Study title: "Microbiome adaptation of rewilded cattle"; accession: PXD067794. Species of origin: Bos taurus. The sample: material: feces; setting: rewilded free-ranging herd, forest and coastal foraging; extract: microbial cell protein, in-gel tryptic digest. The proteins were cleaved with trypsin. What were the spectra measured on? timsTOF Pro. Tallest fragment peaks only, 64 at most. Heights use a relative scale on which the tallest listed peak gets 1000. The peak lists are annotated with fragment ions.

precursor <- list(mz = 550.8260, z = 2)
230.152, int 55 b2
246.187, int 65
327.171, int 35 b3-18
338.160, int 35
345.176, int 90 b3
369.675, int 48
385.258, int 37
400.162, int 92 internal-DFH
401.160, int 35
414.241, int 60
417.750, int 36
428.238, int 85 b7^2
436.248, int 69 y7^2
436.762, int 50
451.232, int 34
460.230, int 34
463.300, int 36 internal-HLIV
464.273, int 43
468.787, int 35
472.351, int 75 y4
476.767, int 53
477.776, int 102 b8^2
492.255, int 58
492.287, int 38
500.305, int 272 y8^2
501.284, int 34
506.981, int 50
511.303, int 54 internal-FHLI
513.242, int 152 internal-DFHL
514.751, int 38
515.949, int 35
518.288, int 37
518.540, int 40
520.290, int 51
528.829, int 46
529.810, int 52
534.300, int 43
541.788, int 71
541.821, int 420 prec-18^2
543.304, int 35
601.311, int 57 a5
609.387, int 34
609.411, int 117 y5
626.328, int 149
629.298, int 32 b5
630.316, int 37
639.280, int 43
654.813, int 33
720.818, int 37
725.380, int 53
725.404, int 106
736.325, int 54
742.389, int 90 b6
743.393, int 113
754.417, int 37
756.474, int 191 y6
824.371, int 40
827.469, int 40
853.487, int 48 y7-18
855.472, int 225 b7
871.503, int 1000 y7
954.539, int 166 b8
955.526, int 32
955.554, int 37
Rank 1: TKDFHLIVK (firm, 99%)
Mods: none | Formula: C52H85N13O13 | Mass error: -1.4 ppm | Cleavages seen: 8 of 8 | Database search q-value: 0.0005 | Observed mass: 1099.637 Da